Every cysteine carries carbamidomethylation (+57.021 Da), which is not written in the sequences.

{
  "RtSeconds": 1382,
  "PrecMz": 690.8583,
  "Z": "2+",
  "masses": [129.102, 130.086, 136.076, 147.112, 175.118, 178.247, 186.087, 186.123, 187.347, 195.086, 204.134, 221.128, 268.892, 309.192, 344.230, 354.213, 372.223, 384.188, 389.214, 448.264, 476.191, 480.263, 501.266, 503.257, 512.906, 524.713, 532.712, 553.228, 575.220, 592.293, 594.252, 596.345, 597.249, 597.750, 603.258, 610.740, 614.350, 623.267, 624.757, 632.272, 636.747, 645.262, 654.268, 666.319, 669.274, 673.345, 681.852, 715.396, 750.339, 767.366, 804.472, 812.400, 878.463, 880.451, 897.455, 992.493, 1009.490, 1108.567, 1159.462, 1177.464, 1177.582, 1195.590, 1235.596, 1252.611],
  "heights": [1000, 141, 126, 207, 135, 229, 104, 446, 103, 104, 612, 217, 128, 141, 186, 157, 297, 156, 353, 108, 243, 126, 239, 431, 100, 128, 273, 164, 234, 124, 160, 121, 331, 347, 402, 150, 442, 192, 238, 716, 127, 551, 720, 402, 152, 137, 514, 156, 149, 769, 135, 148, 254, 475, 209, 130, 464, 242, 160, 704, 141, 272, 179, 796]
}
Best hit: KGSVEITYNGQGK
Chance of being right: 99%
Other candidates: none
Formula: C59H97N17O21
Calculated monoisotopic mass: 1379.7045 Da
Share of listed intensity explained: 55%
Measured neutral mass: 1379.702 Da
Order taken from the database: G10-Q11
Ions assigned:
- y1-H2O, 129.102
- y12, 1252.611
- y7, 767.366
- y2, 204.134
- prec-H2O++, 681.852
- y8, 880.451
- y9, 1009.490
- b2, 186.123
- b6, 614.350
- y5, 503.257
- y6, 666.319
- y4, 389.214
- b4, 372.223
- y11, 1195.590
- b8, 878.463
- y10, 1108.567
- b5, 501.266
- y1, 147.112
- a4, 344.230
- y12-NH3, 1235.596
- b4-H2O, 354.213
- y7++, 384.188
- b7, 715.396
- y7-NH3, 750.339
- y1-NH3, 130.086
- b11, 1177.582
- b9, 992.493
- immonium Y, 136.076
- b6-H2O, 596.345
- int(GQ), 186.087

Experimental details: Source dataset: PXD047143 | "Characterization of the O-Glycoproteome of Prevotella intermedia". Material from Prevotella intermedia ATCC 25611 = DSM 20706 was analysed. Sample details: strain: ATCC 25611. Protease: trypsin. The mass spectrometer was Orbitrap Fusion Lumos.